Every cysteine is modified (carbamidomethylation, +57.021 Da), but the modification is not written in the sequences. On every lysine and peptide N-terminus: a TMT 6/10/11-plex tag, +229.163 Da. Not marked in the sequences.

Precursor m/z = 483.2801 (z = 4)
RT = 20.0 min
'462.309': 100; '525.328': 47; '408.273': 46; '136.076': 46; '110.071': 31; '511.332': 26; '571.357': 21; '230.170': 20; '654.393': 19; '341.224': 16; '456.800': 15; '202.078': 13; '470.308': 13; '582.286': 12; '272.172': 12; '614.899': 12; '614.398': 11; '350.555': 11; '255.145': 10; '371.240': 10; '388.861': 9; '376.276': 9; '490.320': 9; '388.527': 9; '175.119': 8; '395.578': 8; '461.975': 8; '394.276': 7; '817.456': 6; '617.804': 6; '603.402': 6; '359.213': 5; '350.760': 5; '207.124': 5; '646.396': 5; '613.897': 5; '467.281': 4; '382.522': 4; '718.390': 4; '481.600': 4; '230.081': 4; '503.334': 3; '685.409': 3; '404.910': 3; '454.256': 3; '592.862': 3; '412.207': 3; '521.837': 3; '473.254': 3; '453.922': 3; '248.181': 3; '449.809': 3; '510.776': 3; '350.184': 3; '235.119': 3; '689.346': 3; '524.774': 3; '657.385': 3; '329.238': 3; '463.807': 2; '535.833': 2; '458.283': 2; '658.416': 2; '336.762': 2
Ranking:
1. EVKPHYM[+15.9949]TVVPR (0.99)
Modified residues: oxidation on M7; Precursor mass error: +0.1 ppm; Intensity explained: 51%; Bonds covered: 11 of 11; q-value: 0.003; Precursor neutral mass: 1929.091 Da
Identified fragments:
y1 175.12
y2 272.17
y3 371.24
y4 470.31
y5 571.36
y6 718.39
b1 359.21
b2 458.28
b3²⁺ 408.27
b4²⁺ 456.80
b5²⁺ 525.33
b5³⁺ 350.56
b6³⁺ 404.91
b7³⁺ 453.92
y2-NH3 255.15
y6-CH4SO 654.39
y7-CH4SO 817.46
precursor-CH4SO⁴⁺ 467.28
internal-PH-CO 207.12
internal-PH 235.12
immonium H 110.07
immonium Y 136.08
tag ion 230.17
b7³⁺ isotope 454.26

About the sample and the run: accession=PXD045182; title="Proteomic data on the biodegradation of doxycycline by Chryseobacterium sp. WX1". Species: Chryseobacterium sp. P567. The sample: strain: WX1; material: cells; time: 24 h; medium: doxycycline degradation medium. Proteins were subjected to digestion with trypsin. Mass spectrometer Orbitrap Exploris 480, fragmentation HCD.